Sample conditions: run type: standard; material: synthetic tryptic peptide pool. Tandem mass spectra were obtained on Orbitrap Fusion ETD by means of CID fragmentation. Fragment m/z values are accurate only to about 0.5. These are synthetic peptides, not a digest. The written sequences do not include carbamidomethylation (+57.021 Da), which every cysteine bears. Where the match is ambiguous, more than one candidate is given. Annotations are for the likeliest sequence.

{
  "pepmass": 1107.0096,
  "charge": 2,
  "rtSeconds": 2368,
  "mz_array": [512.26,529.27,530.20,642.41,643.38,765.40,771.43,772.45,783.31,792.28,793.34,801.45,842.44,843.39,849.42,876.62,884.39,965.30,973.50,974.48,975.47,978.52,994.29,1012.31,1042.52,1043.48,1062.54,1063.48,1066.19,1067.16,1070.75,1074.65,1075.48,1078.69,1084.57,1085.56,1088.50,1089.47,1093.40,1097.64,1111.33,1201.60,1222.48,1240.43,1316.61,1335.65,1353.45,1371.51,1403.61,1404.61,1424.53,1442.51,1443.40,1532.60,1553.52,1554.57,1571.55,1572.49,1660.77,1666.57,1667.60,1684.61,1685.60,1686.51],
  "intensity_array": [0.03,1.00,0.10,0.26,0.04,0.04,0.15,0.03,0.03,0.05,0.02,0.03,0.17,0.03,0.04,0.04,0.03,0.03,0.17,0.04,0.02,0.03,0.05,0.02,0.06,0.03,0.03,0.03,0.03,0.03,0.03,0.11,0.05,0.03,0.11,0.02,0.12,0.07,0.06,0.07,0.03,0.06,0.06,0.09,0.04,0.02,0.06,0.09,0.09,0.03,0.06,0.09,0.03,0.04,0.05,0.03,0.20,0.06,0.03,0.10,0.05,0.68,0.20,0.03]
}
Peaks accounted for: 529.27 [y5]; 642.41 [y6]; 771.43 [y7]; 842.44 [y8]; 973.50 [y9]; 1201.60 [y11]; 1316.61 [y12]; 1403.61 [y13]; 1532.60 [y14]; 1660.77 [y15]; 1042.52 [y18^2]; 1012.31 [b8]; 1111.33 [b9]; 1240.43 [b10]; 1371.51 [b11]; 1442.51 [b12]; 1571.55 [b13]; 1684.61 [b14]; 512.26 [y5-NH3]; 1084.57 [y10-H2O]; 792.28 [b6-H2O]; 994.29 [b8-H2O]; 1093.40 [b9-H2O]; 1222.48 [b10-H2O]; 1353.45 [b11-H2O]; 1424.53 [b12-H2O]; 1553.52 [b13-H2O]; 1666.57 [b14-H2O]; 530.20 [y5 iso1]; 643.38 [y6 iso1]; 772.45 [y7 iso1]; 843.39 [y8 iso1]; 974.48 [y9 iso1]; 1404.61 [y13 iso1]; 1443.40 [b12 iso1]; 1572.49 [b13 iso1]; 1685.60 [b14 iso1]
Putative peptide: EYLM[Oxidation]QESDVEMAEIPASVR [secure, 99%]
Formula: C93H149N23O35S2 | Monoisotopic mass: 2212.0028 Da | Precursor mass error: +0.8 ppm | Explained intensity: 80% | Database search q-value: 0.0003 | Observed mass: 2212.005 Da